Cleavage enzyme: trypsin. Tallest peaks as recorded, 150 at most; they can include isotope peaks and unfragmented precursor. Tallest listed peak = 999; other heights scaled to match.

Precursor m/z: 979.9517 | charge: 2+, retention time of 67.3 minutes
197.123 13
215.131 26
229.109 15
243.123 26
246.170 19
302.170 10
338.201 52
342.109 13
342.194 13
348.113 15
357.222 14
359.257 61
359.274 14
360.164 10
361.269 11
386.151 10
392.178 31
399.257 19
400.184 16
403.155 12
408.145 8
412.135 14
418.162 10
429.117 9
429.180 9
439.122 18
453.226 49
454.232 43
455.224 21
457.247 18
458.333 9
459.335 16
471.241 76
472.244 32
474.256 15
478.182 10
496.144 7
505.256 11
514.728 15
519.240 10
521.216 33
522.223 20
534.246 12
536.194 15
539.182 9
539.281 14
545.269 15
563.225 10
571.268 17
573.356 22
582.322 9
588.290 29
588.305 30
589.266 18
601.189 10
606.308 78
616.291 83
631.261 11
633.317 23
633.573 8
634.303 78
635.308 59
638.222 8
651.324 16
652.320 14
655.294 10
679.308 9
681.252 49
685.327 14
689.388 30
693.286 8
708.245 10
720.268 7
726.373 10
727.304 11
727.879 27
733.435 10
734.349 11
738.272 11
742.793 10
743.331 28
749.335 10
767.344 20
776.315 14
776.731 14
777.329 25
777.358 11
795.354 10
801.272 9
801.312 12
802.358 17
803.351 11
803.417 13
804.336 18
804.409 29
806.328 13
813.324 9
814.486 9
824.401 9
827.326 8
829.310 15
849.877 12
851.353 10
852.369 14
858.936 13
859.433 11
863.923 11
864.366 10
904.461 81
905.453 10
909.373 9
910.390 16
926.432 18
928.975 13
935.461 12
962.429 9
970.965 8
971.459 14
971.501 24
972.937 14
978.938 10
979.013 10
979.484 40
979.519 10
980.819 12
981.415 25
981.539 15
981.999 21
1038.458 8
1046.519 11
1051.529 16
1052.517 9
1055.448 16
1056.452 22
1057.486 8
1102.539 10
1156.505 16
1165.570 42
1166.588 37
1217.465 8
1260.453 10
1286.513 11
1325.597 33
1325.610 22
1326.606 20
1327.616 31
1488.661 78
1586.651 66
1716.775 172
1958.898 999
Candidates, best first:
- ELIDYC[+57.0215]GGFTDDDVLVK: confident
PTMs: carbamidomethylation on C6
Molecular formula: C86H131N19O31S
Theoretical neutral mass: 1957.8979 Da
Precursor error: -4.6 ppm
Bond coverage: 12 of 16
Neutral mass: 1957.889 Da
Peak labels:
y3 359.257
y4 458.333
y5 573.356
y7 803.417
y8 904.461
y9 1051.529
y11 1165.570
y12 1325.610
y13 1488.661
y14^2 802.358
y15 1716.775
b4 471.241
b5 634.303
b7 851.353
b9 1055.448
b10 1156.505
y14-NH3 1586.651
y15-H2O^2 849.877
b3-H2O 338.201
b4-H2O 453.226
b5-H2O 616.291
b6-H2O 776.315
a5 606.308
precursor-H2O^2 970.965
precursor-NH3^2 971.459
precursor 1958.898
internal-IDY 392.178
b4 iso1 472.244
b5 iso1 635.308
b9 iso1 1056.452
y12 iso1 1326.606
y12 iso2 1327.616